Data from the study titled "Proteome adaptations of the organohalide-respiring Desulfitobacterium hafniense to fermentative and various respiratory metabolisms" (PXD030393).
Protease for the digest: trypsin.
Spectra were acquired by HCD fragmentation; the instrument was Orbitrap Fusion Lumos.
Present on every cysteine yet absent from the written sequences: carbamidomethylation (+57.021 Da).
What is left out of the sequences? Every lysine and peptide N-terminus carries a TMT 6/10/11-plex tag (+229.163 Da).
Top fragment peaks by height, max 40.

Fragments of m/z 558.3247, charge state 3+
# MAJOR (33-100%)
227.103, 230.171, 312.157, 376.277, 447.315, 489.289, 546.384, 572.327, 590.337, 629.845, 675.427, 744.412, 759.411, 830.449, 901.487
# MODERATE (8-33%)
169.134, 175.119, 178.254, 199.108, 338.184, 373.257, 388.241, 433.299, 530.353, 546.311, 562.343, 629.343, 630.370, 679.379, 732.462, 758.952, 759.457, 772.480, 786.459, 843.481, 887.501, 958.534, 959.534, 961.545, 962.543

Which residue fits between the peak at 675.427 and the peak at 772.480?
The separation is 97.053, consistent with proline (P) at residue mass 97.053.

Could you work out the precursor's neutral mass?
Evaluating 3 × (m/z − 1.00728) gives 1671.952 Da.

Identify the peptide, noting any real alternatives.
SATTPVDPEVAK [0.99]

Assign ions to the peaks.
199.108 internal TP, 227.103 internal PE, 230.171 cleaved tag, 312.157 internal PVD, 376.277 y1, 388.241 b2, 447.315 y2, 489.289 b3, 546.384 y3, 562.343 a4, 572.327 b4-H2O, 590.337 b4, 675.427 y4, 772.480 y5, 786.459 b6, 887.501 y6, 901.487 b7

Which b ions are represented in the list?
b2, b3, b4, b6 and b7.

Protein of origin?
Cysteine desulfurase IscS (iscS, B8FQR1), residues 9 to 20.

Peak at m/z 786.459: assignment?
mz=786.459; ion=b6; description=the first 6 residues (SATTPV), charge 1+